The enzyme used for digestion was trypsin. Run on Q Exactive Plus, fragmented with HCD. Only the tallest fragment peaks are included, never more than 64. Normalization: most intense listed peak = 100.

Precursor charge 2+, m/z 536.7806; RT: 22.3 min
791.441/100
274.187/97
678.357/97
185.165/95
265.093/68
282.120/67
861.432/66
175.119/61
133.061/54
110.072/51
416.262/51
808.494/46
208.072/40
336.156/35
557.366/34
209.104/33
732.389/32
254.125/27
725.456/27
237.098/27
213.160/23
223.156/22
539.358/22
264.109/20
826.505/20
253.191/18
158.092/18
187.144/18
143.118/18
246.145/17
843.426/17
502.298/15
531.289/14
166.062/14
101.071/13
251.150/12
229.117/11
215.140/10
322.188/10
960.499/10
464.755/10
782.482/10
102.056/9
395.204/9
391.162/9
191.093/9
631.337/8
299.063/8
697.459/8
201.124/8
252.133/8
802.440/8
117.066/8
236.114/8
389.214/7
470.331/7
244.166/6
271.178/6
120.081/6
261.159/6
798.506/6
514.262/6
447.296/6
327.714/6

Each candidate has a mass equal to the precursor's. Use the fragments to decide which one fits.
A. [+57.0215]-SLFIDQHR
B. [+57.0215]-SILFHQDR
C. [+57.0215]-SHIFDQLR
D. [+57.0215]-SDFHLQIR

C ([+57.0215]-SHIFDQLR). Matched b and y fragment ions: 2 for A, 2 for B, 8 for C and 3 for D.

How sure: 85%
Ion assignments: 175.119 (y1), 416.262 (y3), 531.289 (y4), 678.357 (y5), 791.441 (y6), 464.755 (y7++), 282.120 (b2), 395.204 (b3), 158.092 (y1-NH3), 271.178 (y2-NH3), 514.262 (y4-NH3), 264.109 (b2-H2O), 117.066 (a1), 254.125 (a2), 391.162 (int(FDQ)), 101.071 (immonium Q), 110.072 (immonium H), 120.081 (immonium F)